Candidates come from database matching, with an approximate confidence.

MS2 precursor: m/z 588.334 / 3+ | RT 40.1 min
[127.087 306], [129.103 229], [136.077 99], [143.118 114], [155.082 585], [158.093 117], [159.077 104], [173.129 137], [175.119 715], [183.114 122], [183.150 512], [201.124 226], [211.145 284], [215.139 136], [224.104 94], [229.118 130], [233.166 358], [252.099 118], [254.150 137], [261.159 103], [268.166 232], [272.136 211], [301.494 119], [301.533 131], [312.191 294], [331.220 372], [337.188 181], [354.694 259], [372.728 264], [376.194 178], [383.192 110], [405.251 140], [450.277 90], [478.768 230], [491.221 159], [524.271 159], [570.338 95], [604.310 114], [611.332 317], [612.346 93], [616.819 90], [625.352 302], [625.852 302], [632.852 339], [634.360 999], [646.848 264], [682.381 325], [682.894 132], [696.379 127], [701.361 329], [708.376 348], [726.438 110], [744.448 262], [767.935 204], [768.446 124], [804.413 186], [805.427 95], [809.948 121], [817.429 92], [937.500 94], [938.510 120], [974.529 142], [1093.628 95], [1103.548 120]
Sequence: LDGPLPLTPN(deam)GKLDRR
Estimated probability: 0.90
Other candidates: none in contention
Mods: deamidation on N10
Elemental formula: C77H131N23O24
Calculated mass: 1761.9737 Da
Intensity explained: 40%
Cleavages seen: 7 of 15
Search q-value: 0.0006
From protein: Amino acid adenylation domain-containing protein (OGH68_30815, A0ABY6IFC3)
Position in protein: 936-951
Organism: Streptomyces peucetius
Fragment assignments:
  158.09 y1-NH3
  175.12 y1
  201.12 a2
  229.12 b2
  268.17 GPL internal
  312.19 PLT internal
  331.22 y2
  372.73 y6^2+
  383.19 b4
  478.77 y8^2+
  524.27 PLTPN(deam) internal
  625.35 y11-H2O^2+
  625.85 y11-NH3^2+
  634.36 y11^2+
  708.38 b14-NH3^2+
  726.44 y6-H2O
  744.45 y6
  767.94 y14^2+
  938.51 y8-H2O

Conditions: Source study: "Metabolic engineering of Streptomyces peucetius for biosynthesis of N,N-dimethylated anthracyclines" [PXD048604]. The sample material stems from Streptomyces peucetius subsp. caesius. Cleavage enzyme: trypsin. MS instrument: Q Exactive HF | fragmentation: HCD.